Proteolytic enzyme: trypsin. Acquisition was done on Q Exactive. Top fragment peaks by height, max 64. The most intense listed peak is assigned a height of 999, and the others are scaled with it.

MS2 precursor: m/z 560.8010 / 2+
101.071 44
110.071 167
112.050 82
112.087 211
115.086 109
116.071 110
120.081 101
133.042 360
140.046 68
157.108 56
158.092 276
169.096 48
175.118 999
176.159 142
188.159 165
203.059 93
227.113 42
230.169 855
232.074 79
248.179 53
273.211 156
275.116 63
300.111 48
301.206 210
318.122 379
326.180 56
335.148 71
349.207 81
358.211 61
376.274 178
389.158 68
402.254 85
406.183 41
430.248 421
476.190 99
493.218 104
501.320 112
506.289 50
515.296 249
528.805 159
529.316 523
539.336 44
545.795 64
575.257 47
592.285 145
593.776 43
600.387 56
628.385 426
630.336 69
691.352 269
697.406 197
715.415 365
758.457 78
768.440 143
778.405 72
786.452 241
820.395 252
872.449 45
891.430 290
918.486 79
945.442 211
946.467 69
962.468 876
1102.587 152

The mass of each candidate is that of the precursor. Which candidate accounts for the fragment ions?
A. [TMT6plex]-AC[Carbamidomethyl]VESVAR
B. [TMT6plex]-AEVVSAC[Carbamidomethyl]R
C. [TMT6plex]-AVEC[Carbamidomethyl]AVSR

The answer is B, [TMT6plex]-AEVVSAC[Carbamidomethyl]R. Totals of matched b and y ions: 3 for A, 13 for B and 5 for C.

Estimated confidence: high, 99%
What each peak is:
y1	175.12
y2	335.15
y3	406.18
y4	493.22
y5	592.29
y6	691.35
y7	820.40
b1	301.21
b2	430.25
b3	529.32
b4	628.39
b5	715.42
b6	786.45
y1-H2O	157.11
y1-NH3	158.09
y2-NH3	318.12
y3-NH3	389.16
y4-NH3	476.19
y5-NH3	575.26
b5-H2O	697.41
b6-H2O	768.44
a1	273.21
a2	402.25
a3	501.32
a4	600.39
a6	758.46
int AC[Carbamidomethyl]	232.07
imm. R-NH3	112.09
imm. C(cam)	133.04
tag ion	230.17